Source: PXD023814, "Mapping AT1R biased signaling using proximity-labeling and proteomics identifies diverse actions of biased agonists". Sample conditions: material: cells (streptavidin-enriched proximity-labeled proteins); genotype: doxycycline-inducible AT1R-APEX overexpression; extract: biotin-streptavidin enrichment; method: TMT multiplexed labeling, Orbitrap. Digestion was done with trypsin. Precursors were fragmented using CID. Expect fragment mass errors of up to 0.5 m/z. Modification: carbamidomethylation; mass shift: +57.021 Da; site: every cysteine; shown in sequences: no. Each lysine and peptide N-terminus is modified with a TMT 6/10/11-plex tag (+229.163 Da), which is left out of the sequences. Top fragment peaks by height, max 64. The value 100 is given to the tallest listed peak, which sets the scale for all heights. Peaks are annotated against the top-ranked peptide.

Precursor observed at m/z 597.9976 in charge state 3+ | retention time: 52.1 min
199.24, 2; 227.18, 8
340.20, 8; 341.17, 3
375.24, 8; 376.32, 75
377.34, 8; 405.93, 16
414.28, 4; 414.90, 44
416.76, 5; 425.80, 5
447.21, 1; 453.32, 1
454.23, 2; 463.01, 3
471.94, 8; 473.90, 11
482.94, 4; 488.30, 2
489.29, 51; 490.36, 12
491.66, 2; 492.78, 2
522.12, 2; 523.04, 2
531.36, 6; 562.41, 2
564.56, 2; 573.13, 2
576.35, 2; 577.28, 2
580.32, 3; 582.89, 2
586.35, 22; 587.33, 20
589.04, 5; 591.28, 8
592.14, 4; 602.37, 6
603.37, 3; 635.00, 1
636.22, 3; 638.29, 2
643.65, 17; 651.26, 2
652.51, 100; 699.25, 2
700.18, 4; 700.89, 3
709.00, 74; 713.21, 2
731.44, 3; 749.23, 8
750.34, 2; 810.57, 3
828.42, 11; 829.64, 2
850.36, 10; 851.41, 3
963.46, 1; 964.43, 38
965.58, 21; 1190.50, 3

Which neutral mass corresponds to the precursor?
The neutral mass is 1790.971 Da, from (m/z − 1.00728) × 3.

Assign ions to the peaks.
{"376.32": "y1", "489.29": "y2", "602.37": "y3", "731.44": "y4", "828.42": "y5", "414.90": "y5(2+)", "471.94": "y6(2+)", "636.22": "b3", "749.23": "b4", "850.36": "b5", "425.80": "b5(2+)", "964.43": "b6", "531.36": "b7(2+)", "1190.50": "b8", "652.51": "b9(2+)", "709.00": "b10(2+)", "405.93": "y5-H2O(2+)", "416.76": "b5-H2O(2+)", "473.90": "b6-H2O(2+)", "377.34": "y1 isotope", "490.36": "y2 isotope", "603.37": "y3 isotope", "750.34": "b4 isotope", "851.41": "b5 isotope", "965.58": "b6 isotope"}

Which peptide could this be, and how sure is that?
DCMLTNPELLK (secure, 99%)

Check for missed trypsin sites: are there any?
None present.

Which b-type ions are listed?
b3, b4, b5, b6, b7, b8, b9 and b10.

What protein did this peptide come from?
Gamma-tubulin complex component 2 (TUBGCP2, Q9BSJ2), residues 736 to 746.

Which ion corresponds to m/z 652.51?
The peak at m/z 652.51 is b9(2+): the first 9 residues (DCMLTNPEL), charge 2+.